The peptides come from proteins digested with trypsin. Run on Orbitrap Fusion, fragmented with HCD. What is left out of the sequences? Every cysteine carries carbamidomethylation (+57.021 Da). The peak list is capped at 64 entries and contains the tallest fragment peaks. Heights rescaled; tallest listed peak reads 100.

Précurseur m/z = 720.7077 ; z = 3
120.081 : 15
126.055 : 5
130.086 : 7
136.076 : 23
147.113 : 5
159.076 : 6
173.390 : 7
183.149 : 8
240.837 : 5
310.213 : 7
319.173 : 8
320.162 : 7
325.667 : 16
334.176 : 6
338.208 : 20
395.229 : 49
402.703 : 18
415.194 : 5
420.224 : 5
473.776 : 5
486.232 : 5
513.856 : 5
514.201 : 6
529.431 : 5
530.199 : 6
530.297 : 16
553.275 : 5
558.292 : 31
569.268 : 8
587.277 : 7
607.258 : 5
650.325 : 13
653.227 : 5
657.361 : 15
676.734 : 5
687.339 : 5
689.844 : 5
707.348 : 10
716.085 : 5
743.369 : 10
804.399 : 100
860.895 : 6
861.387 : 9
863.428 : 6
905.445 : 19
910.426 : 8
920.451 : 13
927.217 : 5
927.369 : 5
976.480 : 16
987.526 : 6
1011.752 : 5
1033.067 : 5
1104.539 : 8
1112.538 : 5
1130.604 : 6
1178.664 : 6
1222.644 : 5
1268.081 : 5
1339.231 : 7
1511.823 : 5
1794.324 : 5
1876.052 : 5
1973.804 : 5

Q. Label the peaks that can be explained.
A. 319.173 y3 | 553.275 y5 | 650.325 y6 | 325.667 y6²⁺ | 707.348 y7 | 804.399 y8 | 402.703 y8²⁺ | 905.445 y9 | 976.480 y10 | 1104.539 y11 | 338.208 b3 | 395.229 b4 | 558.292 b5 | 657.361 b6 | 743.369 y15-H2O²⁺ | 310.213 a3 | 530.297 a5 | 159.076 internal-GT | 320.162 internal-GYV | 334.176 internal-IGY | 415.194 internal-GTQQ | 486.232 internal-PGPAY | 136.076 imm. Y

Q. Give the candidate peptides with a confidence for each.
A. (-17.03)-QIIGYVIGTQQATPGPAYSGR [99%]

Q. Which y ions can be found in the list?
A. y3, y5, y6, y7, y8, y9, y10 and y11.

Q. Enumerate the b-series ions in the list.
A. b3, b4, b5 and b6.

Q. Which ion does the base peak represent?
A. m/z 804.399 corresponds to y8, i.e. the last 8 residues (PGPAYSGR), charge 1+.